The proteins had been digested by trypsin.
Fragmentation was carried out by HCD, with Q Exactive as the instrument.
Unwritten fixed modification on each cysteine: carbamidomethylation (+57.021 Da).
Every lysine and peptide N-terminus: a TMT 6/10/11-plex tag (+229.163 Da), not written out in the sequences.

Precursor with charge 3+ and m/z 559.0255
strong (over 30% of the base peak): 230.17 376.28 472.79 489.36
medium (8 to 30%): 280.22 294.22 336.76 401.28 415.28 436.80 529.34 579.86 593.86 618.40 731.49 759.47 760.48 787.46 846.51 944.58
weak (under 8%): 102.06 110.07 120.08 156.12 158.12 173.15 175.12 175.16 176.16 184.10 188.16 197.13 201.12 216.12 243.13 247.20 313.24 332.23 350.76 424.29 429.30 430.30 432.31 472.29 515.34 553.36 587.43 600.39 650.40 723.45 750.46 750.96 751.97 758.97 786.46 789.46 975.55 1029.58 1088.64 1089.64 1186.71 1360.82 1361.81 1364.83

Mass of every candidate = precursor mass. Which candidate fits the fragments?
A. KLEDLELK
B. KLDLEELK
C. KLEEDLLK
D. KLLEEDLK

A, that is, KLEDLELK.

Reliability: very strong
Fragment ions: 472.79 b(4)++; 230.17 whole tag; 376.28 y(1); 489.36 y(2); 731.49 y(4); 593.86 b(6)++; 415.28 b(3)++; 618.40 y(3); 944.58 b(4); 294.22 b(1)++; 529.34 b(5)++; 846.51 y(5); 1186.71 b(6); 350.76 b(2)++; 587.43 b(1); 102.06 Imm-E; 600.39 y(3)-H2O; 650.40 b(7)++; 1089.64 y(7) 13C; 975.55 y(6); 1088.64 y(7); 553.36 precursor-NH3+++; 243.13 internal-LE